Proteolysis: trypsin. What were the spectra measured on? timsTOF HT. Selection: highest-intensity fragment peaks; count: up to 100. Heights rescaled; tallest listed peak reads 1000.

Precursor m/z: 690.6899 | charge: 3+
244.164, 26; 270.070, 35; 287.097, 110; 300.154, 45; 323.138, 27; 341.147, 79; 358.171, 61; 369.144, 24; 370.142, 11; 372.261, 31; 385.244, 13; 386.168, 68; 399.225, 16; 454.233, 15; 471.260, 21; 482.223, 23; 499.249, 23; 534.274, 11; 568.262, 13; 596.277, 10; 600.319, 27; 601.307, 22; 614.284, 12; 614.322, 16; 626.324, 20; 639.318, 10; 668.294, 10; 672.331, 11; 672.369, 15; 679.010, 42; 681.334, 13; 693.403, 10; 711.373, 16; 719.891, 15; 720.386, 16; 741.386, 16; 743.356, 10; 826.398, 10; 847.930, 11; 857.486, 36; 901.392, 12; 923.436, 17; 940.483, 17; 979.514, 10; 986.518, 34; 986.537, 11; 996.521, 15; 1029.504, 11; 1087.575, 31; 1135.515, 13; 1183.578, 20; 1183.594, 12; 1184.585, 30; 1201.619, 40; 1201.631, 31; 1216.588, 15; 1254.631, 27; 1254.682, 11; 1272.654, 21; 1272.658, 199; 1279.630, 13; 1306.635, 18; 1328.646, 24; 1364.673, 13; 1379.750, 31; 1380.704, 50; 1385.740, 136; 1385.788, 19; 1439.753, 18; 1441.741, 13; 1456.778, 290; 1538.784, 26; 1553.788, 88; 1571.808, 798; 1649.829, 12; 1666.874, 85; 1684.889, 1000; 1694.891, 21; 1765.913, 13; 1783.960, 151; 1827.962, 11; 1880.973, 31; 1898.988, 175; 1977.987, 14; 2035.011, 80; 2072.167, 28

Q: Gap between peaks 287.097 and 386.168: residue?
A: The peaks are 99.071 apart, matching valine (V) with residue mass 99.068.

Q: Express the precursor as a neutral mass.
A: Mass (neutral) 2069.048 Da, computed as (m/z − 1.00728) × 3.

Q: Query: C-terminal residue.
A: The residue is lysine (K).

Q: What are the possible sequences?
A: GNDVIDAIANTEKGANDKPK
Chance of being right: 0.99

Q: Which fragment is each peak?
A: y16 at 1684.889, y15 at 1571.808, y14 at 1456.778, y18 at 1898.988, y17 at 1783.960, y13 at 1385.740, b3 at 287.097, y15-H2O at 1553.788, y16-H2O at 1666.874, b4 at 386.168, a4 at 358.171, internal IDA at 300.154, y11 at 1201.619, y8 at 857.486, b3-NH3 at 270.070, y3 at 372.261, y10 at 1087.575, y18-H2O at 1880.973, y11-NH3 at 1184.585, y2 at 244.164, b4-NH3 at 369.144, b5 at 499.249, b5-NH3 at 482.223, y12 at 1272.654, a5 at 471.260, y14-NH3 at 1439.753, internal VIDA at 399.225, y14-NH3++ at 720.386, y7-H2O at 711.373, y14-H2O++ at 719.891, y6 at 672.369, b6 at 614.284, b7-NH3 at 668.294